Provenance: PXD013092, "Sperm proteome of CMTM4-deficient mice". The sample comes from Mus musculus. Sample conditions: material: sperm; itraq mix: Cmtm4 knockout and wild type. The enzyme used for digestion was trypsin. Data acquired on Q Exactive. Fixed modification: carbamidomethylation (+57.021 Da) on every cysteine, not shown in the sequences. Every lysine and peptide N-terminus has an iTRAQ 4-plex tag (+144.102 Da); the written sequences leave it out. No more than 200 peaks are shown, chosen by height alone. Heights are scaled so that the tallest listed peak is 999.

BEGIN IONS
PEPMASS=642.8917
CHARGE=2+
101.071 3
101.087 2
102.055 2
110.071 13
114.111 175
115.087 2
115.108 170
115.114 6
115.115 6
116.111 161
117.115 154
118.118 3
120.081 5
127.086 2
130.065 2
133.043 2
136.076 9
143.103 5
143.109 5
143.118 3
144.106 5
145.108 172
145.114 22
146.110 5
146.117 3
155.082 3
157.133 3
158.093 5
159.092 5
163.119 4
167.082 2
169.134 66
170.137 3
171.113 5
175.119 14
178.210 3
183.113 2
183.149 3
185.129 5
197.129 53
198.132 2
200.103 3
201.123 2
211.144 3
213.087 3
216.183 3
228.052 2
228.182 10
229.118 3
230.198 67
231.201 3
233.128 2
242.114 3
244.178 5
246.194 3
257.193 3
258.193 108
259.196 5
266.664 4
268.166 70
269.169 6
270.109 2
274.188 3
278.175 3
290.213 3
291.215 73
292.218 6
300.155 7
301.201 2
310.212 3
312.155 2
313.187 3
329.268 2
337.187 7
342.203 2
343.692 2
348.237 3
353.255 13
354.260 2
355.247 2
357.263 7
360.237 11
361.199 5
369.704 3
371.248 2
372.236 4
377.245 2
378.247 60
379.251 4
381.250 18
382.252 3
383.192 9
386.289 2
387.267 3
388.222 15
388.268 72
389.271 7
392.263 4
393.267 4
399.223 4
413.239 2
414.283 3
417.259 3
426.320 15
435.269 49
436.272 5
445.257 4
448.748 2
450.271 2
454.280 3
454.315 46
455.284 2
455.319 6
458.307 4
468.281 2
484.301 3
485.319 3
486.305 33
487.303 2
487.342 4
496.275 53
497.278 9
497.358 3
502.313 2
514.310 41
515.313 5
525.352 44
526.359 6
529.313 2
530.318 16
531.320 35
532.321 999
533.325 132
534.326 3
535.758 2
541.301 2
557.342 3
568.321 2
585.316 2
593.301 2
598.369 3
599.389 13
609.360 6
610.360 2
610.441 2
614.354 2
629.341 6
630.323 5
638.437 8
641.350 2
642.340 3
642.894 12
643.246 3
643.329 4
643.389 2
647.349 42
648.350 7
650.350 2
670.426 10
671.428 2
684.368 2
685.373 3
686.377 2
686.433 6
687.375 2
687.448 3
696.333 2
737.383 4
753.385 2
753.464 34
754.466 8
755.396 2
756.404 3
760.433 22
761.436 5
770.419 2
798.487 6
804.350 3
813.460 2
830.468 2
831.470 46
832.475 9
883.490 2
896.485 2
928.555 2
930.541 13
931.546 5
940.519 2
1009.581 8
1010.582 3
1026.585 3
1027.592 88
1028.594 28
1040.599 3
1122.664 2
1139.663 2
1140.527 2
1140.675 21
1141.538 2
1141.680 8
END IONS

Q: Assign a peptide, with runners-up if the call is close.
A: LPVALDPGSK
Probability: 99%

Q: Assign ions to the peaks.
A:
m/z 114.11: reporter ion
m/z 115.11: reporter ion
m/z 115.11: reporter ion
m/z 115.12: reporter ion
m/z 116.11: reporter ion
m/z 117.12: reporter ion
m/z 118.12: reporter ion isotope
m/z 127.09: int PG-CO
m/z 143.12: int VA-CO
m/z 145.11: cleaved tag
m/z 146.11: cleaved tag isotope
m/z 155.08: int PG
m/z 157.13: int AL-CO
m/z 169.13: int PV-CO
m/z 170.14: int PV-CO isotope
m/z 171.11: int VA
m/z 185.13: int AL
m/z 197.13: int PV
m/z 198.13: int PV isotope
m/z 201.12: int LD-CO
m/z 213.09: int DP
m/z 229.12: int LD
m/z 230.20: a1
m/z 231.20: a1 isotope
m/z 242.11: int PGS
m/z 258.19: b1
m/z 259.20: b1 isotope
m/z 268.17: int PVA
m/z 269.17: int PVA isotope
m/z 270.11: int DPG
m/z 274.19: y1-NH3
m/z 291.22: y1
m/z 292.22: y1 isotope
m/z 300.16: int ALD
m/z 355.25: b2
m/z 360.24: y2-H2O
m/z 378.25: y2
m/z 379.25: y2 isotope
m/z 381.25: int PVAL
m/z 382.25: int PVAL isotope
m/z 383.19: int LDPG
m/z 399.22: int VALD
m/z 417.26: y3-H2O
m/z 426.32: a3
m/z 435.27: y3
m/z 436.27: y3 isotope
m/z 454.32: b3
m/z 455.32: b3 isotope
m/z 496.28: int PVALD
m/z 497.28: int PVALD isotope
m/z 497.36: a4
m/z 514.31: y4-H2O
m/z 515.31: y4-H2O isotope
m/z 525.35: b4
m/z 526.36: b4 isotope
m/z 532.32: y4
m/z 533.33: y4 isotope
m/z 534.33: y4 2nd isotope
m/z 610.44: a5
m/z 629.34: y5-H2O
m/z 630.32: y5-NH3
m/z 638.44: b5
m/z 642.89: parent++
m/z 647.35: y5
m/z 648.35: y5 isotope
m/z 753.46: b6
m/z 754.47: b6 isotope
m/z 760.43: y6
m/z 761.44: y6 isotope
m/z 813.46: y7-H2O
m/z 831.47: y7
m/z 832.48: y7 isotope
m/z 930.54: y8
m/z 931.55: y8 isotope
m/z 1009.58: y9-H2O
m/z 1010.58: y9-H2O isotope
m/z 1027.59: y9
m/z 1028.59: y9 isotope